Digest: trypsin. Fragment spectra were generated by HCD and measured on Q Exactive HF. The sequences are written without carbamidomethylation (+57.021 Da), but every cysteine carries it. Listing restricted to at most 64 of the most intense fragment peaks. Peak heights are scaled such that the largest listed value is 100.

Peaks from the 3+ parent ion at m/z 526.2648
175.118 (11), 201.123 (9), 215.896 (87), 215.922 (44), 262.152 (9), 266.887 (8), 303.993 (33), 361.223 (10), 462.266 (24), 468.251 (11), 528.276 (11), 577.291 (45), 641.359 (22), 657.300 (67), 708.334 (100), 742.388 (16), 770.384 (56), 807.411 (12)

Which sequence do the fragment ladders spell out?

Precursor m/z 526.2648, charge 3+, neutral mass 1575.773 Da.

y series, C-terminal residue first, counted from water plus a proton (19.018):
y1 175.118: +156.100 = R
y2 262.152: +87.034 = S
y3 361.223: +99.071 = V
y4 462.266: +101.043 = T
y5 577.291: +115.025 = D
y6 708.334: +131.043 = M
y7 807.411: +99.077 = V
From the last y ion to the whole peptide (MH+): 769.37 = unidentified residues

With a proton (1.007) as the starting point, the b ladder from the N-terminus reads:
b(n) 657.300: +656.293 = unidentified residues
b(n) 770.384: +113.084 = L/I

Putting the steps together: (656.293 Da)LVMDTVSR. This is not a full sequence. Each L may be isoleucine.

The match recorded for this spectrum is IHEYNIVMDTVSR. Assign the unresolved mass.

656.293 = IHEYN (calculated 656.292)
The whole peptide comes to 1575.772 Da, against 1575.773 measured.

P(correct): 99%
Peak labels: y1 (175.12) | internal TV (201.12) | y2 (262.15) | y3 (361.22) | y4 (462.27) | y5 (577.29) | b5 (657.30) | y6 (708.33) | a6 (742.39) | b6 (770.38) | y7 (807.41)